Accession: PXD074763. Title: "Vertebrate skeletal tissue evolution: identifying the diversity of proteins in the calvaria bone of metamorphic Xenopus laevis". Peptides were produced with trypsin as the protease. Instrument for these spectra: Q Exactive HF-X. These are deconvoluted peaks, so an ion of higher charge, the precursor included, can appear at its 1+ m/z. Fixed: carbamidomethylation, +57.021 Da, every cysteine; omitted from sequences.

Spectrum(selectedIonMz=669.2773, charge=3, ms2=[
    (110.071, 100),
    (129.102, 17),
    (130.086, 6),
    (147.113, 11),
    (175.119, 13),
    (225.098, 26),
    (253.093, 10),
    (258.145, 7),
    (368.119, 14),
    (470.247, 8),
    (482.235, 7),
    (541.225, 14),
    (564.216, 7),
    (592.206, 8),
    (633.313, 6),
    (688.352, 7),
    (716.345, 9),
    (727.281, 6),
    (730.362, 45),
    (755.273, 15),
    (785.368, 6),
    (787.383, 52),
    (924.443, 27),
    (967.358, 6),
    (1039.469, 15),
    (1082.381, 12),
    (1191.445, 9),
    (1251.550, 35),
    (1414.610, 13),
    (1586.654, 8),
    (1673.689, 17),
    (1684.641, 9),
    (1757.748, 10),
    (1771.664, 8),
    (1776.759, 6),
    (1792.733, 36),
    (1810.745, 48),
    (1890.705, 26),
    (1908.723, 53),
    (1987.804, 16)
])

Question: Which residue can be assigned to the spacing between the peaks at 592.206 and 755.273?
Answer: The match is tyrosine (Y): gap 163.067, residue mass 163.063.

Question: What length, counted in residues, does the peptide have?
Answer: 17 residues in total.

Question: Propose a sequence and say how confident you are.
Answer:
- DDHSHYPDDHGPYASHR (0.99)

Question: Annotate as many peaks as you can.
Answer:
110.07 imm. H
175.12 y1
225.10 int(HS)
253.09 int(DH)
368.12 b3
470.25 y4
564.22 a5
592.21 b5
633.31 y5
727.28 a6
730.36 y6
755.27 b6
787.38 y7
924.44 y8
967.36 b8
1039.47 y9
1082.38 b9
1251.55 y11
1414.61 y12
1757.75 y15-H2O

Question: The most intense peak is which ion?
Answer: At m/z 110.071: imm. H, corresponding to the immonium ion of histidine.

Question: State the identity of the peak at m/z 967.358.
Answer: The ion observed at m/z 967.358 is b8. It represents the first 8 residues (DDHSHYPD), charge 1+.

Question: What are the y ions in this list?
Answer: y1, y4, y5, y6, y7, y8, y9, y11 and y12.